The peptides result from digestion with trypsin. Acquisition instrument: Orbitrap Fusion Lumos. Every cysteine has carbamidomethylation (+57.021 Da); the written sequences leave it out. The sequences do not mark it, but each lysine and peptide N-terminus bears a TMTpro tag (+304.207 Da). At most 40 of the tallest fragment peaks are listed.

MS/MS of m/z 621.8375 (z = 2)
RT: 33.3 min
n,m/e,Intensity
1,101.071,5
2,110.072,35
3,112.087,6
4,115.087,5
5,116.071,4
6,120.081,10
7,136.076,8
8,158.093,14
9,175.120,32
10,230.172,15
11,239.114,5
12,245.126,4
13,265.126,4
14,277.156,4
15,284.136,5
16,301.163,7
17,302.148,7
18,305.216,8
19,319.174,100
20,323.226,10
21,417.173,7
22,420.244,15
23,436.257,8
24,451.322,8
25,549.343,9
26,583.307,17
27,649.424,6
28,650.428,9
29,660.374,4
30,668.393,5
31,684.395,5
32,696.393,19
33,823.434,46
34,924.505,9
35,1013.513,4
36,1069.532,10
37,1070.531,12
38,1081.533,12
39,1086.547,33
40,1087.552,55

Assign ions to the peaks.
175.120,y1
319.174,y3
660.374,y6
823.434,y7
420.244,b1
583.307,b2
696.393,b3
924.505,b5
158.093,y1-NH3
245.126,y2-NH3
301.163,y3-H2O
302.148,y3-NH3
417.173,y4-NH3
668.393,a3
277.156,internal-YL
112.087,immonium R-NH3
136.076,immonium Y
305.216,intact tag

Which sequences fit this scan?
DYLIDGSR (0.99)

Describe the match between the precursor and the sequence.
Calc. m/z 621.8361, error +2.2 ppm.

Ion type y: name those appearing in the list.
y1, y3, y6 and y7.

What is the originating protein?
Vinculin (Vcl, Q64727), residues 106 to 113.

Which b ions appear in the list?
b1, b2, b3 and b5.